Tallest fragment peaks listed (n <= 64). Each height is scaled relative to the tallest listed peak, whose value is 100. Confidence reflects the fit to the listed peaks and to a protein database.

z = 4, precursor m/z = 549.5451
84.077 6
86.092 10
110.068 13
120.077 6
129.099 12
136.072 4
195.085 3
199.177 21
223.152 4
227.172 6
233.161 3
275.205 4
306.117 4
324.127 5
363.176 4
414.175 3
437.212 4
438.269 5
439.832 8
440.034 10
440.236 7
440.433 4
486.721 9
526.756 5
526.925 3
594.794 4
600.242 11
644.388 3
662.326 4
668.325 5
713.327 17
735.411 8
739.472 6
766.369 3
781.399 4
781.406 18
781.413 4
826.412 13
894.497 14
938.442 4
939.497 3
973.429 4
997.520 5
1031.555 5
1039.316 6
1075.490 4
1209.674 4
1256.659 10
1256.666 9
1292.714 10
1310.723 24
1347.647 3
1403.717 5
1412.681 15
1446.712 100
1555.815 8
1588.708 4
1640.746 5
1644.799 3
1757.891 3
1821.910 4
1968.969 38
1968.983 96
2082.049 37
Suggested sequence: LLFEHGEIPQHIIDDYKK
Conf.: 99%
Runners-up: none found
Modifications: none
Formula: C102H155N25O29
Theoretical neutral mass: 2194.1423 Da
Explained intensity: 38%
Backbone bonds with an ion: 12 of 17
Source protein: Elongation factor 1-alpha (tuf, A0A1N5VKZ6)
Residues: 27-44
Observed mass: 2194.151 Da
Residues the ladder does not order: E4-H5, G6-E7, P9-Q10
Matched peaks: y16 (1968.983) | y17 (2082.049) | a2 (199.177) | y6 (781.406) | y7 (894.497) | b7 (826.412) | y10 (1256.666) | y13 (1555.815) | b2 (227.172) | y5 (668.325) | y3 (438.269) | y8 (1031.555) | int. HGEI (437.212) | int. PQH (363.176) | y15 (1821.910) | y2 (275.205) | b8 (939.497) | int. FEH (414.175) | b15 (1757.891)

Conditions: The sample originates from Cuniculiplasma divulgatum. Experimental condition: strain: S5 (JCM 30642T); material: cells; medium: modified DSMZ medium 88. Protein cleavage by trypsin.